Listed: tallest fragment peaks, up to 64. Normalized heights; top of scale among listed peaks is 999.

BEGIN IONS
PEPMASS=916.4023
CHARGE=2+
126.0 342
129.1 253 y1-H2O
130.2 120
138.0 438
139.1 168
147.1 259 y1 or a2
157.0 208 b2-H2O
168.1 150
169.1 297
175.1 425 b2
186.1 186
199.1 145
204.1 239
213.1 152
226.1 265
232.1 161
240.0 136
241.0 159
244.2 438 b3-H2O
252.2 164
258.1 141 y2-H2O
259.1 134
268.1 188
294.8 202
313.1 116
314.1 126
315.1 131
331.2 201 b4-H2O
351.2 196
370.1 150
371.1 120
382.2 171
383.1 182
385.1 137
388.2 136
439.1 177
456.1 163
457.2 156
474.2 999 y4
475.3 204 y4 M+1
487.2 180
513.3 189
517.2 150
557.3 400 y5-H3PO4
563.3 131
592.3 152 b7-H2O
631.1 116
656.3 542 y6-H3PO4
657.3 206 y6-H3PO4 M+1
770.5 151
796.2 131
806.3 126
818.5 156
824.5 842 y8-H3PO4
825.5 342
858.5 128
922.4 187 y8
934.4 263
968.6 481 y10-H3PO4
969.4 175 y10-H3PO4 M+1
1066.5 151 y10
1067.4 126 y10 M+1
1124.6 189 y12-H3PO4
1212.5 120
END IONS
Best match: SSSSSSSGVGSPAVT[Phospho]PTEK
Confidence: high
Molecular formula: C70H119N20O35P
Monoisotopic mass: 1830.7884 Da
Error: +0.9 ppm
Share of listed intensity explained: 46%
Backbone bonds with an ion: 4 of 18
Protein: SLIT-ROBO Rho GTPase-activating protein 3 (Srgap3, Q812A2)
Protein positions: 1068-1086
Species: Mus musculus
Observed mass: 1830.790 Da
Order not fixed by the main ion series: S3-V9, G10-S11, P12-T15, P16-K19

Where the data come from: The specimen is from Mus musculus. The mass spectrometer used for acquisition was Orbitrap Fusion Lumos. Fragments were measured at unit resolution, so match them within 0.5 m/z.